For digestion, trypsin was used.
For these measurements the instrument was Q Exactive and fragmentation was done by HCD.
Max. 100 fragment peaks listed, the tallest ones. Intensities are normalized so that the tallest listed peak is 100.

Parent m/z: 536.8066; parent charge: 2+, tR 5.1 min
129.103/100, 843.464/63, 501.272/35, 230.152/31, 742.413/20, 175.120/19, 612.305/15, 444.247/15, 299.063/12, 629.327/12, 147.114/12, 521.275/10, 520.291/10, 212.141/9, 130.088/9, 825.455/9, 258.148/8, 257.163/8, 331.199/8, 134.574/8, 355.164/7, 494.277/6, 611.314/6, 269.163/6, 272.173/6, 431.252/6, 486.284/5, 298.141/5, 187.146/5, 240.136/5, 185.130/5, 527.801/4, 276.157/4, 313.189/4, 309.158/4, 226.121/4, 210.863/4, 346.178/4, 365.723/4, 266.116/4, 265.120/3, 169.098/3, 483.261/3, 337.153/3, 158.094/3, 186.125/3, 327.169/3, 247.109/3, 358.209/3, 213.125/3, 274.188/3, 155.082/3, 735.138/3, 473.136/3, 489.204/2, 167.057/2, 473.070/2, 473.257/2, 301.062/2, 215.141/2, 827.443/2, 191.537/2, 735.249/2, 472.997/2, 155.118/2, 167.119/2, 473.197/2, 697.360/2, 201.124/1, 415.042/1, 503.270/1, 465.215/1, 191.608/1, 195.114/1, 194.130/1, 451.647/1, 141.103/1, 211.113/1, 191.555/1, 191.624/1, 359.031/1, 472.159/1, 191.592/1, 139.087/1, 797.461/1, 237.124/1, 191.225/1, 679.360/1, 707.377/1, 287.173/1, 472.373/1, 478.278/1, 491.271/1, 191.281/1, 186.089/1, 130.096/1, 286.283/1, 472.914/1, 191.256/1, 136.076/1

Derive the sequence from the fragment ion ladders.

Neutral mass 1071.599 Da (precursor m/z 536.8066, 2+).

y series (read from the C-terminus; start 19.018, water plus a proton):
y1 147.114: +128.096 = K
y2 276.157: +129.043 = E
y4 444.247: +168.090 = perhaps A + P (order unknown)
y5 501.272: +57.025 = G
y6 629.327: +128.055 = Q
y7 742.413: +113.086 = L/I
y8 843.464: +101.051 = T
What is left from the last y ion to MH+: 229.14 = perhaps K + T (order unknown)

b ladder, starting at 1.007 for a proton, read from the N-terminus:
b2 230.152: +229.145 = perhaps K + T (order unknown)
b3 331.199: +101.047 = T
b ion 797.461: +466.262 = unidentified residues
Delta (MH+ - H2O - last b): 257.13 = perhaps A + W, or E + K, or R + T (order unknown)

That gives <gap 229.145>TLQG<gap 168.090>EK; these steps do not settle the rest. Mass does not tell L from I, so L stands for either.

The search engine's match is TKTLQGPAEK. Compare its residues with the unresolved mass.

Gap 229.145 -> TK (229.143)
Gap 168.090 -> PA (168.090)
Total: 1071.592 Da calculated, 1071.599 Da from the precursor.

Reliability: secure
Fragment matches:
129.103 → y1-H2O
130.088 → y1-NH3
141.103 → int(PA-CO)
147.114 → y1
155.082 → int(GP)
158.094 → int(QG-CO)
169.098 → int(PA)
186.089 → int(QG)
187.146 → int(TL-CO)
212.141 → b2-H2O
213.125 → b2-NH3
215.141 → int(TL)
226.121 → int(GPA)
230.152 → b2
258.148 → y2-H2O
276.157 → y2
298.141 → int(PAE)
313.189 → b3-H2O
331.199 → b3
355.164 → int(GPAE)
444.247 → y4
483.261 → y5-H2O
486.284 → y9²⁺
501.272 → y5
527.801 → p-H2O²⁺
611.314 → y6-H2O
612.305 → y6-NH3
629.327 → y6
742.413 → y7
797.461 → b8
825.455 → y8-H2O
843.464 → y8